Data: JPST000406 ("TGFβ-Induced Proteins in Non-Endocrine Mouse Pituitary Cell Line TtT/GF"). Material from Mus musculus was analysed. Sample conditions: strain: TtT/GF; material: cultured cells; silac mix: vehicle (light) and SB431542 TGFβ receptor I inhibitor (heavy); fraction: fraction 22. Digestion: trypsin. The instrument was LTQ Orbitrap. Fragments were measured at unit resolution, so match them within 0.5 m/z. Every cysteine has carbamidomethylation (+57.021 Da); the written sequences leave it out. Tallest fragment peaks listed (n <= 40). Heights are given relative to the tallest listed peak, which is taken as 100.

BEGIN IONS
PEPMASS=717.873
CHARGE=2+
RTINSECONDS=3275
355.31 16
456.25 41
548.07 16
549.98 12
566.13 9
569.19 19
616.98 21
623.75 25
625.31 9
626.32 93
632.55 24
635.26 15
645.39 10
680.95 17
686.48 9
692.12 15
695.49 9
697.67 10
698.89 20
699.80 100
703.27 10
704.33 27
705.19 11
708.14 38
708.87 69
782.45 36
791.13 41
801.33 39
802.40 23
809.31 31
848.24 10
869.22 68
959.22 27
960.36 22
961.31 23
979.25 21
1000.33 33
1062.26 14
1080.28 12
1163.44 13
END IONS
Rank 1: VATYMSGVGLTSSR[Label:13C(6)] 0.99
Backbone bonds with an ion: 8 of 13
Protein's organism: Mus musculus
Precursor neutral mass: 1433.731 Da
Assigned peaks: 355.31 (y3) | 456.25 (y4) | 569.19 (y5) | 626.32 (y6) | 782.45 (y8) | 869.22 (y9) | 1000.33 (y10) | 1163.44 (y11) | 566.13 (b5) | 809.31 (b8) | 979.25 (b10) | 1080.28 (b11) | 548.07 (b5-H2O) | 635.26 (b6-H2O) | 692.12 (b7-H2O) | 848.24 (b9-H2O) | 961.31 (b10-H2O) | 625.31 (a6) | 708.87 (prec-H2O²⁺)